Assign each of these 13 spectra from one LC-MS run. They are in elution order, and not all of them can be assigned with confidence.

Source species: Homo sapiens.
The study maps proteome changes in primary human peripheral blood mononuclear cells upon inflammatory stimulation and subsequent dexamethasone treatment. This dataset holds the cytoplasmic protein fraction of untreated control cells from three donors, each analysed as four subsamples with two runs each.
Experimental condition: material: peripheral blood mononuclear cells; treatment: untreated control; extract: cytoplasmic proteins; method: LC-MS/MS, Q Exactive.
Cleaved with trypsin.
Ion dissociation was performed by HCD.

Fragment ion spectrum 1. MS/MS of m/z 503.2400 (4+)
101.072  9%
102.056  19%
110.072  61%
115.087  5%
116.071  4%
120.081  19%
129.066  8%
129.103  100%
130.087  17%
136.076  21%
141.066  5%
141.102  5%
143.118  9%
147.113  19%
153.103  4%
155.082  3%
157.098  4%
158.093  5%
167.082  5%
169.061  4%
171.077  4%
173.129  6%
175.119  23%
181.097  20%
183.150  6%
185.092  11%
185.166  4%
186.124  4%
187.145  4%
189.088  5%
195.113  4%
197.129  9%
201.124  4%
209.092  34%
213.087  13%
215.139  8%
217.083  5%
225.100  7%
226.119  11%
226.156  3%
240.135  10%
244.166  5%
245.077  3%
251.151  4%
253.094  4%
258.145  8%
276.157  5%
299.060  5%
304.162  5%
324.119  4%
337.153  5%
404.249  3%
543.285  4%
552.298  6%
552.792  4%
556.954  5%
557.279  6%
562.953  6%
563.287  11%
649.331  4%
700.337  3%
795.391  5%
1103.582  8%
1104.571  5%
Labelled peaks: y1 +K (147.113), y2 +E (276.157), y3 +K (404.249), y9 (1103.582), y9(2+) (552.298), y13(2+) (795.391), y14(3+) +P (562.953), b2 +(-17.03)-QP (209.092), b3 +D (324.119), y1-18 (129.103), y1-17 (130.087), y2-18 (258.145), y9-18(2+) (543.285), a2 (181.097), internal-PMEDKV (700.337), imm Q (101.072), imm E (102.056), y14(3+) 13C (563.287)
Proposed sequence: (-17.03)-QPDPDENKPMEDKVKEK
Confidence in the match: 90%
Calculated mass: 2008.9412 Da
Bonds covered: 7 of 16
Source protein: Calpastatin (CAST, P20810)
Organism: Homo sapiens
Order not shown by the fragments: Q1-P2, D5-K8, P9-V14

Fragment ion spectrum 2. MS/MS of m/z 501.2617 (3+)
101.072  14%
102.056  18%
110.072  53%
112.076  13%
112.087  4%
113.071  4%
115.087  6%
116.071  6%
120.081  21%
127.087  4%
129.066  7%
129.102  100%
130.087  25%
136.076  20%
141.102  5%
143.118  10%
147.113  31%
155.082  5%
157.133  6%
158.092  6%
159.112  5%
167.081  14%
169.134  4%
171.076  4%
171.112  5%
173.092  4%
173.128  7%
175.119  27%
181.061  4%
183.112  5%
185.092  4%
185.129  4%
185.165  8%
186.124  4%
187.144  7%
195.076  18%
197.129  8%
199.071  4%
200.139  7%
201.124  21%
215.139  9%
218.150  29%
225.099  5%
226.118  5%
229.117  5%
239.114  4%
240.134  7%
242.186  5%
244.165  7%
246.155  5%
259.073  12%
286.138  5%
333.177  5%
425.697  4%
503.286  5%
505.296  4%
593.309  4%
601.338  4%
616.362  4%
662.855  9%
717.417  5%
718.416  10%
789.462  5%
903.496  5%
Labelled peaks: y1 +K (147.113), y2 +A (218.150), y3 +D (333.177), y5 +AV (503.286), y6 +L (616.362), y7 +T (717.417), y1-18 (129.102), y1-17 (130.087), y2-18 (200.139), y2-17 (201.124), b2-17 (259.073), a1 (101.072), internal-AVD (286.138), imm H (110.072)
Proposed sequence: QM(+15.99)LTASHTLAVDAK
Confidence in the match: 90%
Calculated mass: 1500.7606 Da
Bonds covered: 6 of 13
Source protein: Protein-tyrosine kinase 2-beta (PTK2B, Q14289)
Organism: Homo sapiens
Order not shown by the fragments: Q1-H7, A10-V11

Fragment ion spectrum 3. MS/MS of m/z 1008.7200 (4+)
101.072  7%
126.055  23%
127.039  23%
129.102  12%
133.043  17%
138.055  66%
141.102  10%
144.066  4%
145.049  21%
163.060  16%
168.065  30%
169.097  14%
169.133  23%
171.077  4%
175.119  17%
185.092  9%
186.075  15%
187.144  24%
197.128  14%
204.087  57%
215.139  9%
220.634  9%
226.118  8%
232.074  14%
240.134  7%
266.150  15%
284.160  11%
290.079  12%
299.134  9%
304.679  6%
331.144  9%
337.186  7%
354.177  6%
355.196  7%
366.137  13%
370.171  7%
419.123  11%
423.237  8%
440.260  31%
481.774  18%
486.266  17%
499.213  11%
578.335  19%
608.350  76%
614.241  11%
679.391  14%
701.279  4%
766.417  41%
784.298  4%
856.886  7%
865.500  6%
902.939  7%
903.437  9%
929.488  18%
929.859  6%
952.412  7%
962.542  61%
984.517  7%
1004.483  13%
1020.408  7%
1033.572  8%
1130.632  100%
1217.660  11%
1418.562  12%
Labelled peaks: y1 +R (175.119), y4 +PPA (440.260), y4(2+) (220.634), y6 +PA (608.350), y6(2+) (304.679), y7 +A (679.391), y8 +S (766.417), y9 +V (865.500), y10 +P (962.542), y10(2+) (481.774), y11 +A (1033.572), y12 +P (1130.632), y13 +S (1217.660), b2 +TL (215.139), y4-17 (423.237), b2-18 (197.128), b12-17(2+) (701.279), a2 (187.144), internal-PA-28 (141.102), internal-PA (169.097), internal-SP (185.092), internal-PQ (226.118), internal-APA (240.134), internal-PAP (266.150), internal-PVS (284.160), internal-C(+57.02)E (290.079), internal-APAP (337.186), internal-PQQ (354.177), internal-VASP (355.196), internal-C(+57.02)EE (419.123), imm Q (101.072), imm C(cam) (133.043)
Proposed sequence: TLC(+57.02)EEEEEGQGRPQQAVASPSN(+0.98)AEDTSPAPVSAPAPPAR
Confidence in the match: 30%
Alternatives: TLC(+57.02)EEEEEGQGRPQQ(+0.98)AVASPSNAEDTSPAPVSAPAPPAR (20%); TLC(+57.02)EEEEEGQGRPQ(+0.98)QAVASPSNAEDTSPAPVSAPAPPAR (20%); TLC(+57.02)EEEEEGQ(+0.98)GRPQQAVASPSNAEDTSPAPVSAPAPPAR (10%); anything else (20%)

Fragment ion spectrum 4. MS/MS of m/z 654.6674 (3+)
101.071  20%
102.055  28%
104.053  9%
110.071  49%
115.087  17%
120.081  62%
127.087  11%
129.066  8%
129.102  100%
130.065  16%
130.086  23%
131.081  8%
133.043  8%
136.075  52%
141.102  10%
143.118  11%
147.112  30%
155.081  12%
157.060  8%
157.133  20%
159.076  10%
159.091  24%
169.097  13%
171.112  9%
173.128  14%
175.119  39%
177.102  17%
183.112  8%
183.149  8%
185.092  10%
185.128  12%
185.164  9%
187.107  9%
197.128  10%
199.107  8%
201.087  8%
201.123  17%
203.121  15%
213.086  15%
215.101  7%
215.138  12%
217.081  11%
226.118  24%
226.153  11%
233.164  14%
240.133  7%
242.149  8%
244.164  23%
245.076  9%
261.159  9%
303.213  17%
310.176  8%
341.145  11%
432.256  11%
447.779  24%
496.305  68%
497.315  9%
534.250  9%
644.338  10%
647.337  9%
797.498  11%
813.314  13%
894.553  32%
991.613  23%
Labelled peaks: y1 +K (147.112), y2 +P (244.164), y7 (797.498), y8 +P (894.553), y8(2+) (447.779), y9(2+) +P (496.305), b2 +TG (159.076), y1-18 (129.102), y1-17 (130.086), y2-18 (226.153), a2 (131.081), internal-PQN(+0.98) (341.145), imm Q (101.071), imm W (159.091)
Proposed sequence: TGPQN(+0.98)GWNDPPALNRVPK
Confidence in the match: 70%
Alternatives: TGPQNGWN(+0.98)DPPALNRVPK (10%); anything else (20%)
Source protein: Protein transport protein Sec31A (SEC31A, O94979)
Organism: Homo sapiens

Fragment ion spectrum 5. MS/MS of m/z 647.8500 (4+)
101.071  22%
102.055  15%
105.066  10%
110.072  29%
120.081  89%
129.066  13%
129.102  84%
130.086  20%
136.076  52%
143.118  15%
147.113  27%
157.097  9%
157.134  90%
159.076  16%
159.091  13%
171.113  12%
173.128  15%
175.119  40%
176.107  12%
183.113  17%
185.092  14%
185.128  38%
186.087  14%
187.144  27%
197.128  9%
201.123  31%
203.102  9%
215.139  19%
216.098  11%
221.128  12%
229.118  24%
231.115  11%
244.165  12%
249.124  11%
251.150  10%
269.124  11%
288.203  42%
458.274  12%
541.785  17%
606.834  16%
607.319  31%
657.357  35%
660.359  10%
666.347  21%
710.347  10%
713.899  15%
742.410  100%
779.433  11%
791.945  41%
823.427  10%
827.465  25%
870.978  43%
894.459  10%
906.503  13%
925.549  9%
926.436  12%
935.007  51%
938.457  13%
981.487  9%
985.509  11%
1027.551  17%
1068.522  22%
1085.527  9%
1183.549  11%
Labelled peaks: y1 +R (175.119), y4 +PVS (458.274), y6(3+) +RH (251.150), y10(2+) (606.834), y11(2+) +T (657.357), y12(2+) +L (713.899), y13(2+) +G (742.410), y14(2+) +V (791.945), y15(2+) +A (827.465), y16(2+) +S (870.978), y17(2+) +A (906.503), y18(2+) +G (935.007), y20(2+) +GQ (1027.551), b2 +AI (185.128), y4-17(2+) (221.128), a2 (157.134), internal-GA (129.066), internal-VG-28 (129.102), internal-AV-28 (143.118), internal-VG (157.097), internal-TG (159.076), internal-AV (171.113), internal-TT-18 (185.092), internal-GQ (186.087), internal-LT-28 (187.144), internal-PV (197.128), internal-TT (203.102), internal-LT (215.139), internal-GAS (216.098), internal-FT-18 (231.115), internal-FT (249.124), imm Q (101.071), imm H (110.072), imm F (120.081), imm Y (136.076)
Proposed sequence: AIFTTGQGASAVGLTAYVQRHPVSR at M+1
Confidence in the match: 90%
Calculated mass: 2586.3667 Da
Bonds covered: 14 of 24
Source protein: DNA replication licensing factor MCM2 (MCM2, P49736)
Organism: Homo sapiens
Order not shown by the fragments: A1-I2, F3-T5, G6-Q7, A16-Q19, R20-H21, P22-S24

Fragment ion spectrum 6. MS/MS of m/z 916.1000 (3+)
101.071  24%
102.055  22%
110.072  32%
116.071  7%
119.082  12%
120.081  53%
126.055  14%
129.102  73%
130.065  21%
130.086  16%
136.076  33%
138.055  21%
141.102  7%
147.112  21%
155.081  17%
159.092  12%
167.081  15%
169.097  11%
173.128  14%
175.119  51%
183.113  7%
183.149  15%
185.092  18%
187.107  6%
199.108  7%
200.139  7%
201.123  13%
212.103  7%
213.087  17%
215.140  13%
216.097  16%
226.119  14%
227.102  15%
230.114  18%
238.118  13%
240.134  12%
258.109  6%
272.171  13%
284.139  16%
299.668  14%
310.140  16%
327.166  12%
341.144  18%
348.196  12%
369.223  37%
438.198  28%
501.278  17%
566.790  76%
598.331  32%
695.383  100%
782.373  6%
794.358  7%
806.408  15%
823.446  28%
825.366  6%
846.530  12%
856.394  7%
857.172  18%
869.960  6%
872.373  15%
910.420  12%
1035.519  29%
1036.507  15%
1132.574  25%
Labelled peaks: y1 +R (175.119), y5 (501.278), y6 +P (598.331), y6(2+) (299.668), y7 +P (695.383), y7(2+) (348.196), y8 +Q (823.446), y10 +PD (1035.519), y11 +P (1132.574), y11(2+) (566.790), b3 +GSA (216.097), y8-17 (806.408), b9-17 (782.373), b10-18 (910.420), internal-ASA-18 (212.103), internal-ASA (230.114), internal-PPD (310.140), internal-PASA (327.166), internal-PDQ (341.144), internal-PPDQ (438.198), imm Q (101.071), imm E (102.055), imm W (159.092)
Proposed sequence: GSASQGPLTEPWAEDSPPDQPPPASAR at M+1
Confidence in the match: 90%
Calculated mass: 2744.2678 Da
Bonds covered: 8 of 26
Source protein: Sialic acid-binding Ig-like lectin 9 (SIGLEC9, Q9Y336)
Organism: Homo sapiens
Order not shown by the fragments: G1-A3, S4-S16, P18-D19, P23-A26

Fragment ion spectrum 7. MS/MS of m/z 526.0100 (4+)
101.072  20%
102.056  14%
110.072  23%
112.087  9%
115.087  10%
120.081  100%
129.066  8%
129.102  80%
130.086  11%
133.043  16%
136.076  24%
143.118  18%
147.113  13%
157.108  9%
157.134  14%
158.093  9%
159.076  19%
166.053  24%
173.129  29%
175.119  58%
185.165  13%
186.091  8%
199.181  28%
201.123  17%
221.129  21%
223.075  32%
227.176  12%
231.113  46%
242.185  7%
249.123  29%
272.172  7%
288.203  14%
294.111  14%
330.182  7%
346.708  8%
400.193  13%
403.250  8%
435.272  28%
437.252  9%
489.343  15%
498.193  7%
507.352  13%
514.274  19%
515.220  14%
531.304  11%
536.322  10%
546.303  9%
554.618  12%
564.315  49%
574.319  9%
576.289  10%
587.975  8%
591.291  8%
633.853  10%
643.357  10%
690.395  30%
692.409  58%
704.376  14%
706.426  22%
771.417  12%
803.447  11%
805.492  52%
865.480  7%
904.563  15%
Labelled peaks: y1 +R (175.119), y2 +L (288.203), y3 +F (435.272), y4 +E (564.315), y5 +K (692.409), y5(2+) (346.708), y6 +L (805.492), y6(2+) (403.250), y7 +V (904.563), y1-18 (157.108), y1-17 (158.093), y4-18 (546.303), b4-18 (514.274), a1 (102.056), a2 (249.123), internal-RQD (400.193), internal-RQDD (515.220), internal-FVRQ (531.304), imm Q (101.072), imm R-17 (112.087), imm F (120.081), imm C(cam) (133.043)
Proposed sequence: EFVRQDDC(+57.02)M(+15.99)VLKEFLR
Confidence in the match: 90%
Calculated mass: 2100.0132 Da
Bonds covered: 7 of 15
Source protein: Formin-like protein 1 (FMNL1, O95466)
Organism: Homo sapiens
Order not shown by the fragments: E1-M9

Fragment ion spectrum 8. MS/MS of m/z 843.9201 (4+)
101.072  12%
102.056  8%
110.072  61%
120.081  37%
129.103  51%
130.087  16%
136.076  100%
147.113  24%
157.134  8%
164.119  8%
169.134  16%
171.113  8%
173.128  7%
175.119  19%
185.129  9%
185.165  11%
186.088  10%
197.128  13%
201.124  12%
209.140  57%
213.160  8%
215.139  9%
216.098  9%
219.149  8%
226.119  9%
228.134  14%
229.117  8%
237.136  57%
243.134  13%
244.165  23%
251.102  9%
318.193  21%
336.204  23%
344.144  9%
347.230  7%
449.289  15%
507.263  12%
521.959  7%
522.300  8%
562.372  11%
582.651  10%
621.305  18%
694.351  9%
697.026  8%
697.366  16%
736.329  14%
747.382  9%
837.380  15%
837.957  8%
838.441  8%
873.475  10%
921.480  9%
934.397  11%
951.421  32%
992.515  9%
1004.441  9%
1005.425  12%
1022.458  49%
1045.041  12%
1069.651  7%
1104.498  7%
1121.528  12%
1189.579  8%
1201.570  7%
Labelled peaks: y1 +K (147.113), y3 +SL (347.230), y4 +C(+57.02) (507.263), y5 +N (621.305), y6 +D (736.329), y7 +T (837.380), y8 +N (951.421), y9 +A (1022.458), y10 +V (1121.528), b2 +HV (237.136), b3 +V (336.204), b4 +I (449.289), b5 +L (562.372), b15(2+) (837.957), b16(2+) +A (873.475), b16(3+) (582.651), b19(2+) +LDD (1045.041), b19(3+) (697.026), y1-18 (129.103), y1-17 (130.087), y8-17 (934.397), y9-18 (1004.441), y9-17 (1005.425), y10-17 (1104.498), b3-18 (318.193), a2 (209.140), internal-AL-28 (157.134), internal-LG (171.113), internal-SL-28 (173.128), internal-AL (185.129), internal-VI-28 (185.165), internal-GQ (186.088), internal-SL (201.124), internal-VI (213.160), internal-NT (216.098), internal-LGG (228.134), internal-DL (229.117), internal-LDD (344.144), imm Q (101.072), imm E (102.056), imm H (110.072), imm F (120.081), imm Y (136.076), b19(3+) 13C (697.366)
Proposed sequence: HVVILFTHKEDLGGQALDDYVANTDNC(+57.02)SLK
Confidence in the match: 99%
Calculated mass: 3371.6456 Da
Bonds covered: 16 of 29
Source protein: GTPase IMAP family member 5 (GIMAP5, Q96F15)
Organism: Homo sapiens
Order not shown by the fragments: H1-V2, F6-Q15, L17-D19, S28-L29

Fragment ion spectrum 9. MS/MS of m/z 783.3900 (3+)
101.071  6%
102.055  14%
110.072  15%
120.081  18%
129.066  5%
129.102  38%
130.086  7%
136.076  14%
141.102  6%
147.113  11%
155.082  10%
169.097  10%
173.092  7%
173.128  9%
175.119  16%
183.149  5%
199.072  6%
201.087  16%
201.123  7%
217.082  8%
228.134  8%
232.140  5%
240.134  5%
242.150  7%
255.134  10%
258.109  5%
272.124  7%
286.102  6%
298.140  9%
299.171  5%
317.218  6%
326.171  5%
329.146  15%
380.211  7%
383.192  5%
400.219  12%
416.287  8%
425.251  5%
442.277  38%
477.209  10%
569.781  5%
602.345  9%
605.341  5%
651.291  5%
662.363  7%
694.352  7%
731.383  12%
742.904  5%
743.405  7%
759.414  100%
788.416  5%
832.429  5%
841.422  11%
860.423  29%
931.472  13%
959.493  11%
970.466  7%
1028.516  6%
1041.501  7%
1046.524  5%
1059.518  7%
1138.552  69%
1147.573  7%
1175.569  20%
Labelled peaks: y1 +R (175.119), y2 +G (232.140), y4 +PL (442.277), y5 +Y (605.341), y6 +G (662.363), y7 +P (759.414), y7(2+) (380.211), y9 +GD (931.472), y10 +Q (1059.518), b5 (602.345), b6 +E (731.383), b7 +E (860.423), b8 +V (959.493), b9 +S (1046.524), b10 +E (1175.569), y4-17 (425.251), y10-18 (1041.501), b9-18 (1028.516), a7 (832.429), a10 (1147.573), internal-PG (155.082), internal-SE-18 (199.072), internal-SE (217.082), internal-QL (242.150), internal-QLG (299.171), imm Q (101.071), imm E (102.055), imm F (120.081), imm Y (136.076)
Proposed sequence: RQLGFEEVSELQGDPGYPLGR at M+1
Confidence in the match: 75%
Alternatives: RQLGFEEVSELQ(+0.98)GDPGYPLGR (15%)
Source protein: Integrin alpha-L (ITGAL, P20701)
Organism: Homo sapiens

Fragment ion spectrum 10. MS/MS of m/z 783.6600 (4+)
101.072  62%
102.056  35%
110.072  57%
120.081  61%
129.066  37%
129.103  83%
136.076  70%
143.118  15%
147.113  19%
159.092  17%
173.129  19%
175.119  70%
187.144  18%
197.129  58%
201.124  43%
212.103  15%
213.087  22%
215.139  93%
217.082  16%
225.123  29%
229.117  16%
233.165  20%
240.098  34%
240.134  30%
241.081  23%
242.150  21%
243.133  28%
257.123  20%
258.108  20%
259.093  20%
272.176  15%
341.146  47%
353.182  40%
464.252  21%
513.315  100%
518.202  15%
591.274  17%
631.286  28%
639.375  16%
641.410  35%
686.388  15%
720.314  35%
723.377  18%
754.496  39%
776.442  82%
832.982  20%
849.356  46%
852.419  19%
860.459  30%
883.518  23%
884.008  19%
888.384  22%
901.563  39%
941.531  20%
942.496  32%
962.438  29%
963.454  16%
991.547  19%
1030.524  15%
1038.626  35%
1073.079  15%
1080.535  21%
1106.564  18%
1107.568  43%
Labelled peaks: y1 +R (175.119), y4 +PLQ (513.315), y5 +K (641.410), y6 +L (754.496), y7 +F (901.563), y8 +H (1038.626), y13(2+) (776.442), y14(2+) +L (832.982), y17(2+) +TDT (991.547), y18(2+) +Y (1073.079), b2 +EI (243.133), b2-18 (225.123), b3-18 (353.182), a1 (102.056), a2 (215.139), internal-SI-28 (173.129), internal-SI (201.124), internal-TD (217.082), internal-EE-18 (241.081), internal-IQ (242.150), internal-QQ (257.123), internal-EE (259.093), imm Q (101.072), imm H (110.072), imm F (120.081), imm Y (136.076)
Proposed sequence: EIQQTEEKYTDTLGSIQQHFLKPLQR at M+1
Confidence in the match: 90%
Calculated mass: 3129.6095 Da
Bonds covered: 11 of 25
Source protein: Proto-oncogene vav (VAV1, P15498)
Organism: Homo sapiens
Order not shown by the fragments: E1-I2, Q3-K8, T10-T12, G14-Q18, P23-Q25

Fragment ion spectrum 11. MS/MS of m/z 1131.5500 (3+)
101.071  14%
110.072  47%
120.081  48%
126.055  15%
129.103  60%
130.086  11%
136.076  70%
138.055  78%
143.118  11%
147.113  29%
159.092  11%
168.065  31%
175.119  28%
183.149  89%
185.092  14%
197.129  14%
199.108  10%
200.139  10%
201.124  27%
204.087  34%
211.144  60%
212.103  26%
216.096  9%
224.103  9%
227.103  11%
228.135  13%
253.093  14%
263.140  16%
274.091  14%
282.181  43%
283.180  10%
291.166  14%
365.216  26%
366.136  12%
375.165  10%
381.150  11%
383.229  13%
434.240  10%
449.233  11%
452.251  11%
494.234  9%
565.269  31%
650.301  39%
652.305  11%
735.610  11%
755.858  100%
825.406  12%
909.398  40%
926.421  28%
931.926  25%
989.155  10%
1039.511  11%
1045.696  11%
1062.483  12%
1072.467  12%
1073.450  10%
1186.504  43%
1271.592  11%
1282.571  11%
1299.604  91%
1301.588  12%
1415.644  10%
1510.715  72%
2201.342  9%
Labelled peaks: y1 +K (147.113), y3 +SG (291.166), y5 +SA (449.233), y9 (926.421), y10 +L (1039.511), y14 (1510.715), y14(2+) (755.858), b2 +HD (253.093), b3 +Q (381.150), b4 +I (494.234), b5 +A (565.269), b6 +S (652.305), b8 +QE (909.398), b9 +Y (1072.467), b10 +N (1186.504), b11 +I (1299.604), b11(2+) (650.301), y1-18 (129.103), y1-17 (130.086), b11-17 (1282.571), a11 (1271.592), internal-IP-28 (183.149), internal-NI-28 (200.139), internal-SL (201.124), internal-IP (211.144), internal-PN (212.103), internal-SQ (216.096), internal-NI (228.135), internal-PIA (282.181), internal-PNY (375.165), internal-PIAT (383.229), imm Q (101.071), imm H (110.072), imm F (120.081), imm Y (136.076)
Proposed sequence: HDQIASQEYNIPIATSLPPNYLSFQDSASGK at M+1
Confidence in the match: 90%
Calculated mass: 3390.6368 Da
Bonds covered: 15 of 30
Source protein: Dedicator of cytokinesis protein 10 (DOCK10, Q96BY6)
Organism: Homo sapiens
Order not shown by the fragments: H1-D2, Q7-E8, P12-L17, P18-Y21, S23-D26, S27-A28, S29-G30

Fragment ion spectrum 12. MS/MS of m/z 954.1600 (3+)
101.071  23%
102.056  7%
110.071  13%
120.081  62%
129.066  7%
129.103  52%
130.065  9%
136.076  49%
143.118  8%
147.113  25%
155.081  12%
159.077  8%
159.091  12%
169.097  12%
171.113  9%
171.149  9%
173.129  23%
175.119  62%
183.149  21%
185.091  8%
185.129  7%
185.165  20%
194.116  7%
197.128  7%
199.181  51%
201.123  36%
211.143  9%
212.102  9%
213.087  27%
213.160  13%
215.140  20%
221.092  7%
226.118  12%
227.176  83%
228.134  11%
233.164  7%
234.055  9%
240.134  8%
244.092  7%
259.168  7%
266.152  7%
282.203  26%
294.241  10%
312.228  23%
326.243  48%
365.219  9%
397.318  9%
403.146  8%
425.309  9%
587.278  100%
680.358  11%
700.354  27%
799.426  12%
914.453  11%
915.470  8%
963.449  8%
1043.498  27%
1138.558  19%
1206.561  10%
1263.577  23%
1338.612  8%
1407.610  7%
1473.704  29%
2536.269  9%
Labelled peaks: y1 +R (175.119), y5 (587.278), y6 +I (700.354), y7 +V (799.426), y8 +D (914.453), y9 +E (1043.498), y10 +Y (1206.561), y11 +G (1263.577), y13 +PL (1473.704), b2 +IL (227.176), b3 +V (326.243), b4 +V (425.309), a2 (199.181), a4 (397.318), internal-LG-28 (143.118), internal-LG (171.113), internal-PL-28 (183.149), internal-DP-28 (185.091), internal-LV-28 (185.165), internal-IT-18 (197.128), internal-PL (211.143), internal-DP (213.087), internal-LV (213.160), internal-IT (215.140), internal-GY (221.092), internal-LVV (312.228), internal-TDGE (403.146), imm E (102.056), imm F (120.081), imm Y (136.076)
Proposed sequence: ILVVITDGEKFGDPLGYEDVIPEADR
Confidence in the match: 90%
Calculated mass: 2859.4542 Da
Bonds covered: 12 of 25
Source protein: Integrin alpha-M (ITGAM, P11215)
Organism: Homo sapiens
Order not shown by the fragments: I5-D13, P14-L15, P22-D25

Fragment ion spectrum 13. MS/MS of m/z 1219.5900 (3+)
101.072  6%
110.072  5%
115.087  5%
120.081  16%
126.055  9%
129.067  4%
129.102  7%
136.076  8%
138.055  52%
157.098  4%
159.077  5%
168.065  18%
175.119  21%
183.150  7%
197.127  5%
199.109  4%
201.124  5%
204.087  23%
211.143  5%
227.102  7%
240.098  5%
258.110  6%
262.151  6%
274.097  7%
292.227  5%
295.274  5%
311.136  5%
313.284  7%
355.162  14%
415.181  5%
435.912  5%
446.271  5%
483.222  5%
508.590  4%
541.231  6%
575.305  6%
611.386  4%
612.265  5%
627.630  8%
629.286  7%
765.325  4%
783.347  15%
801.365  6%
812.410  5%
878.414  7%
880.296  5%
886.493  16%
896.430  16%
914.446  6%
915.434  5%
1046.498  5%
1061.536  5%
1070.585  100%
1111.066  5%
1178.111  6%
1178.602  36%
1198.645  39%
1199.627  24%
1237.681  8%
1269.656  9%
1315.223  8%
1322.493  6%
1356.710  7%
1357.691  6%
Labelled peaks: y1 +R (175.119), y2 +S (262.151), y4 +LA (446.271), y8 (886.493), y10 +PS (1070.585), y12 +GA (1198.645), y14 +SA (1356.710), b8 (801.365), b9 +L (914.446), b6-18 (541.231), b8-18 (783.347), b9-18 (896.430), a2 (159.077), internal-EGA-18 (240.098), internal-EGA (258.110), internal-PEQ (355.162), internal-LGDE (415.181), internal-PEQQ (483.222), internal-PEQQE (612.265), imm Q (101.072), imm Y (136.076)
Proposed sequence: EGSLGDELLPLGYSEPEQQEGASAGAPSPTLELASR at M+1
Confidence in the match: 60%
Alternatives: EGSLGDELLPLGYSEPEQQ(+0.98)EGASAGAPSPTLELASR (15%); EGSLGDELLPLGYSEPEQ(+0.98)QEGASAGAPSPTLELASR (15%)
Source protein: BTB/POZ domain-containing protein KCTD12 (KCTD12, Q96CX2)
Organism: Homo sapiens